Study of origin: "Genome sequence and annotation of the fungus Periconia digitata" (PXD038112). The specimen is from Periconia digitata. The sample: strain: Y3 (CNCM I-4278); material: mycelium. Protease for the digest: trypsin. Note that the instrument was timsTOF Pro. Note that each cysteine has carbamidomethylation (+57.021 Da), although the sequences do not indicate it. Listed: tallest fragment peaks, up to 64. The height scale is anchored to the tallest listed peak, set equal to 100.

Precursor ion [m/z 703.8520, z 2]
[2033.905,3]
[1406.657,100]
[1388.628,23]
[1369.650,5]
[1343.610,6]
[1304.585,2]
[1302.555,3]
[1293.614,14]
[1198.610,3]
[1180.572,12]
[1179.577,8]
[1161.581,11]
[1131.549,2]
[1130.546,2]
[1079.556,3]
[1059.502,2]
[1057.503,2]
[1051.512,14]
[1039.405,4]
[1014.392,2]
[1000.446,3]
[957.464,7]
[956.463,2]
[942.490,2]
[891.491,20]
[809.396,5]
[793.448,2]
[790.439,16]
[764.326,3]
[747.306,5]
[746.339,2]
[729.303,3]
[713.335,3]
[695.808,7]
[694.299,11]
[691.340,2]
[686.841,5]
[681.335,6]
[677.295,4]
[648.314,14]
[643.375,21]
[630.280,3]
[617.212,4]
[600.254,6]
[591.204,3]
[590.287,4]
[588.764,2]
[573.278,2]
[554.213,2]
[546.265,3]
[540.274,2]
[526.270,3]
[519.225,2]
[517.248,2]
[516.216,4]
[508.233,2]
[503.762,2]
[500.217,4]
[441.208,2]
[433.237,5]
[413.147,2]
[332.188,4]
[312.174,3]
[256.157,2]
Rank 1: LNQCTFPLTGQK
Probability correct: 0.99
Modified residues: only the fixed ones | Formula: C61H99N17O19S | Calculated monoisotopic mass: 1405.7024 Da | Share of listed intensity explained: 36% | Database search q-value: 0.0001 | Measured neutral mass: 1405.689 Da | Order not fixed by the main ion series: P7-L8, G10-K12
Peak identities: 332.19 [y3+], 433.24 [y4+], 516.22 [b4+], 517.25 [y9-H2O++], 526.27 [y9++], 590.29 [y10++], 600.25 [b5-NH3+], 643.38 [y6+], 746.34 [b6-H2O+], 747.31 [b6-NH3+], 764.33 [b6+], 790.44 [y7+], 891.49 [y8+], 956.46 [b8-H2O+], 957.46 [b8-NH3+], 1051.51 [y9+], 1057.50 [b9-H2O+], 1161.58 [y10-H2O+], 1179.58 [y10+], 1293.61 [y11+]